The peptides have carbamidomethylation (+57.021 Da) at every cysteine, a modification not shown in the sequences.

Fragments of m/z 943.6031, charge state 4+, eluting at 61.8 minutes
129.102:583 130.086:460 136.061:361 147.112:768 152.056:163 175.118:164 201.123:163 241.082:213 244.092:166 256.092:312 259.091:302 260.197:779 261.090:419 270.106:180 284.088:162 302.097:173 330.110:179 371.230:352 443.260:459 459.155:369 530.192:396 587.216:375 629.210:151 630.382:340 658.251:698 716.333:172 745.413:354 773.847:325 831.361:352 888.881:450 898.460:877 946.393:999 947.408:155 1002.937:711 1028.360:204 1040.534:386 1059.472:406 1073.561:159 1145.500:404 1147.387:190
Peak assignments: 129.10 -> y1-H2O+, 130.09 -> y1-NH3+, 147.11 -> y1+, 241.08 -> int EE-H2O, 244.09 -> int NE, 259.09 -> int EE, 260.20 -> y2+, 261.09 -> b2+, 302.10 -> int ADD, 330.11 -> b3-H3PO4+, 371.23 -> y3-H2O+, 459.16 -> b4-H3PO4+, 530.19 -> b5-H3PO4+, 587.22 -> b6-H3PO4+, 630.38 -> y5+, 658.25 -> b7-H3PO4+, 716.33 -> y12++, 745.41 -> y6+, 773.85 -> y13++, 831.36 -> y14++, 888.88 -> y15++, 946.39 -> y16++, 1002.94 -> y17++, 1059.47 -> y18++, 1073.56 -> y9+, 1145.50 -> y20++
Match: MES(ph)EAGADDS(ph)AEEGDLLDDDDNEDRGDDQLELK
Match probability: 99%
Theoretical neutral mass: 3770.3823 Da
Share of listed intensity explained: 74%
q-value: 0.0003
Protein's organism: Mus musculus
Neutral mass: 3770.383 Da
Order taken from the database: M1-E2, S3-E13, G14-D15, N22-D24, R25-D27, Q29-E31

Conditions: Organism of origin: Mus musculus. The study tests whether the Src inhibitor peptide TAT-Cx43266-283 acts against lung cancer brain metastasis, using cancer stem cells from the murine LLC lung cancer line in vitro and as intracranial implants in immunocompetent mice. Phosphoproteomics of cells or brain tumour tissue was used to find signalling pathways changed by the peptide. The sample: extract: phosphopeptides (titanium dioxide enrichment). The protein sample was treated with trypsin for digestion. Acquired on Q Exactive.